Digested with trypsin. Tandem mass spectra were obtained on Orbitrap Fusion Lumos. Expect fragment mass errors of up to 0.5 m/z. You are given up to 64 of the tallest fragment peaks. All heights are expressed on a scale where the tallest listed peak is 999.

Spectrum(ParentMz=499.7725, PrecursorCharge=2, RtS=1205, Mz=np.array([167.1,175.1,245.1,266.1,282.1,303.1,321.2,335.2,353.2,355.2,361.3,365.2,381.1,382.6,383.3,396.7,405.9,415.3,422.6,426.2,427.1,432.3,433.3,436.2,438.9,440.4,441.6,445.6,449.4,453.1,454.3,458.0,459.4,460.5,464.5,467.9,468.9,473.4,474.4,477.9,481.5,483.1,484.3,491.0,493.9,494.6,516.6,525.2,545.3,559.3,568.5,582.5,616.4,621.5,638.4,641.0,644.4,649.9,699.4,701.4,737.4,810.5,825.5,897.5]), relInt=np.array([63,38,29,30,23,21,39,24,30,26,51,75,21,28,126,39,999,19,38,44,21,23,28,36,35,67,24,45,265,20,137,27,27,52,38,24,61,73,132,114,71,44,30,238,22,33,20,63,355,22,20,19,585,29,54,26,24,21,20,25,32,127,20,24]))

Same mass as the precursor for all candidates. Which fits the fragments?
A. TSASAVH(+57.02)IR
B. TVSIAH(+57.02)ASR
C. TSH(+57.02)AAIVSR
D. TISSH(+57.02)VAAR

Selected: C, TSH(+57.02)AAIVSR.

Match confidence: 90%
Interpreted peaks:
m/z 405.9: y7^2
m/z 616.4: y6
m/z 545.3: y5
m/z 449.4: y8^2
m/z 491.0: parent-H2O^2
m/z 454.3: b4
m/z 474.4: y4
m/z 810.5: y7
m/z 383.3: b3
m/z 365.2: b3-H2O
m/z 525.2: b5
m/z 638.4: b6
m/z 361.3: y3
m/z 426.2: a4
m/z 175.1: y1
m/z 436.2: b4-H2O
m/z 737.4: b7
m/z 245.1: y2-NH3
m/z 355.2: a3
m/z 897.5: y8